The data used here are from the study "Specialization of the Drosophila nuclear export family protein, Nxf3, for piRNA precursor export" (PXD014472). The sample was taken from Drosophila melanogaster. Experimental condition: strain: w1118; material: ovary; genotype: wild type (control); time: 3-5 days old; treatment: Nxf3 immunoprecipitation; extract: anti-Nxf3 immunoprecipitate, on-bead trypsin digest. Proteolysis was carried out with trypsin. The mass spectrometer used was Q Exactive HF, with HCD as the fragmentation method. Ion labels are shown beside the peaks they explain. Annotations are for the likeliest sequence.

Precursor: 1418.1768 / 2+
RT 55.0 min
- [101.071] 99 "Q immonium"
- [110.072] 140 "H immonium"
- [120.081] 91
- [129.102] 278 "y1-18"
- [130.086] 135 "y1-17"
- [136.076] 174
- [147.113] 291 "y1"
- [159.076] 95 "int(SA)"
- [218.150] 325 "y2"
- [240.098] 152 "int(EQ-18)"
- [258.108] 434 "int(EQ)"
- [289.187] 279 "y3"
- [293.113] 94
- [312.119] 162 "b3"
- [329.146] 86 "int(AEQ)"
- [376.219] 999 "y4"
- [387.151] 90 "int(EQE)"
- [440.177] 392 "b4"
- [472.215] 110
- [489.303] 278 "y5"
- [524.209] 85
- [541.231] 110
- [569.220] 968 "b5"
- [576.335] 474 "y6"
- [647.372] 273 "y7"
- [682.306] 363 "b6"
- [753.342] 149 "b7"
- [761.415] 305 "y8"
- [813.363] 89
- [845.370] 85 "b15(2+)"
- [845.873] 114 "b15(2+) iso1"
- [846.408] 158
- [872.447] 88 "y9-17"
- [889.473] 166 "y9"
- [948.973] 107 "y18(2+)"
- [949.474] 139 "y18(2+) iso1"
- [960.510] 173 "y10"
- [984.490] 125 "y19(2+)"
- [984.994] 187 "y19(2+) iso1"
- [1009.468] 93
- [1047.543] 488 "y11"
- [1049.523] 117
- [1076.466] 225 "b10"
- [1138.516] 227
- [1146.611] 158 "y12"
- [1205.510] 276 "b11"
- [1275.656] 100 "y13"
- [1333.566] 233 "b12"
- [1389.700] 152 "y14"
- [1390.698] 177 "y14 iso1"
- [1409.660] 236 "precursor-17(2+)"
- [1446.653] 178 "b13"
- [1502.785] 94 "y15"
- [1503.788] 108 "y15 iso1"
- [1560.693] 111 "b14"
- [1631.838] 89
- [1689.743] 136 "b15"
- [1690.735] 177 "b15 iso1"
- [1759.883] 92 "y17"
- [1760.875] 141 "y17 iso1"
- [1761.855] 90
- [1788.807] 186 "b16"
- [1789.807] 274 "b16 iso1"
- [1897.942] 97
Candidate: [Gln->pyro-Glu]-QAEQELADAHEQLNEVSAQNASISAAK (secure)
Theoretical neutral mass: 2834.3319 Da; Share of listed intensity explained: 88%; Bond coverage: 24 of 26; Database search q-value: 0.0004; Observed mass: 2834.339 Da; Stretches of unproven order: Q1-E3